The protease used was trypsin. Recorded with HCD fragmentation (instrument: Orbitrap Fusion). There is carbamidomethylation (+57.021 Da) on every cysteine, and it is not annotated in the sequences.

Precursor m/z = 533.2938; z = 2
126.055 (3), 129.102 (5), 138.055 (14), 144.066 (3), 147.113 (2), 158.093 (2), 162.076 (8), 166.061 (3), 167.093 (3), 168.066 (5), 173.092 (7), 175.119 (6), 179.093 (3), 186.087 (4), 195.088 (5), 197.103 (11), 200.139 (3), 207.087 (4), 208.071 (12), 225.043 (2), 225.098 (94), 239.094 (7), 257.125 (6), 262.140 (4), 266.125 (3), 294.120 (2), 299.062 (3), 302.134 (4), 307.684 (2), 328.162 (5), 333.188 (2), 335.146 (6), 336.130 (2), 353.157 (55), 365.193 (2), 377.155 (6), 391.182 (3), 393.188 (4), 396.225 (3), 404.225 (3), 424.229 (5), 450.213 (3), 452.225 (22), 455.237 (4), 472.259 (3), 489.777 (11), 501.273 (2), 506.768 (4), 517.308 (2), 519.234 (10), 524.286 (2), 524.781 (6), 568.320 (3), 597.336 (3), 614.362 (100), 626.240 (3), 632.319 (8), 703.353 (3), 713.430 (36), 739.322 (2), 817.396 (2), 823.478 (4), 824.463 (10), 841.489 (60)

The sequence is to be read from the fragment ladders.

Precursor m/z 533.2938 at 2+ works out to 1064.573 Da neutral mass.

y-ion ladder, read starting at the C-terminus, from H2O plus a proton (19.018):
y1 175.119: +156.101 = R
y3 333.188: +158.069 = a gap that may be A + S, or G + T (this step gives no order)
y4 404.225: +71.037 = A
y5 517.308: +113.083 = L/I
y6 614.362: +97.054 = P
y7 713.430: +99.068 = V
y8 841.489: +128.059 = Q
MH+ minus the last y ion: 224.09 = a gap that may be H + S (this step gives no order)

Take a proton (1.007) as the start and read the b series from the N-terminus:
b2 225.098: +224.091 = a gap that may be H + S (this step gives no order)
b3 353.157: +128.059 = Q
b4 452.225: +99.068 = V

Together the steps give [224.091 Da]QVPLA[158.069 Da]R, with each open stretch written as its mass. Leu and Ile weigh the same, so both are written L.

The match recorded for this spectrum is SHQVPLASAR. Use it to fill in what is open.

SH weighs 224.091, for the gap of 224.091.
SA weighs 158.069, for the gap of 158.069.
The peptide's calculated mass is 1064.573 Da.

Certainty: high, 99%
Fragment annotation: y1 = 175.12, y3 = 333.19, y4 = 404.23, y5 = 517.31, y6 = 614.36, y6(2+) = 307.68, y7 = 713.43, y8 = 841.49, y9(2+) = 489.78, b2 = 225.10, b3 = 353.16, b4 = 452.23, y1-NH3 = 158.09, y6-NH3 = 597.34, y8-H2O = 823.48, y8-NH3 = 824.46, b2-H2O = 207.09, b3-H2O = 335.15, b3-NH3 = 336.13, a2 = 197.10, a4 = 424.23, parent-H2O(2+) = 524.29, parent-NH3(2+) = 524.78, internal HQ = 266.13, internal HQV = 365.19